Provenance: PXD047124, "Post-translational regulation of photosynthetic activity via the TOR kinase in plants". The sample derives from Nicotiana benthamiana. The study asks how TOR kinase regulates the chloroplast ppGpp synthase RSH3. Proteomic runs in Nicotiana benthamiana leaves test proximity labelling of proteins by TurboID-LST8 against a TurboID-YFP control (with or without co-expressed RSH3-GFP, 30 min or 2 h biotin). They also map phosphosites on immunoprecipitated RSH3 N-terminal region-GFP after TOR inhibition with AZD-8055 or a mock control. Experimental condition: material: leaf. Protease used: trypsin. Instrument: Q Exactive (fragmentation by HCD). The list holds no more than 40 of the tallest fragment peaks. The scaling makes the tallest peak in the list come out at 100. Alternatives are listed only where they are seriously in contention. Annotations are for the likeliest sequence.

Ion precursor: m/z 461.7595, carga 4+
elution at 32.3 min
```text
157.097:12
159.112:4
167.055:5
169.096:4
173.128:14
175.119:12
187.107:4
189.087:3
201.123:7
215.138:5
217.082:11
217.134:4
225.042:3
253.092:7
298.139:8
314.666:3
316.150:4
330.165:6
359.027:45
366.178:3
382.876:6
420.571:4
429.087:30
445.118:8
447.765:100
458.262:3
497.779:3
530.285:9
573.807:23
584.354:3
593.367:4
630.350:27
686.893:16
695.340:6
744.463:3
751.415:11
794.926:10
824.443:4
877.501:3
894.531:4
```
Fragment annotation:
157.097 b2
159.112 internal VS-CO
169.096 internal AP
175.119 y1
187.107 internal VS
189.087 internal SE-CO
217.082 internal SE
253.092 internal HD
298.139 internal VSE-H2O
316.150 internal VSE
330.165 internal SEI
366.178 internal IHD
382.876 y11 3+
420.571 y12 3+
447.765 y9 2+
458.262 y13 3+
530.285 y15 3+
573.807 y11 2+
584.354 y6
630.350 y12 2+
686.893 y13 2+
751.415 y14 2+
794.926 y15 2+
877.501 y9-NH3
894.531 y9
Ranking: {"GVVSEIIHDPGRGAPLAR": "99%"}
Mods: none | Elemental formula: C80H134N26O24 | Calculated monoisotopic mass: 1843.0064 Da | Precursor mass error: +1.3 ppm | Share of listed intensity explained: 68% | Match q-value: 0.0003 | Source protein: 60S ribosomal protein L8-like (LOC104236908, A0A1U7XAY0) | Protein positions: 43-60 | Observed mass: 1843.009 Da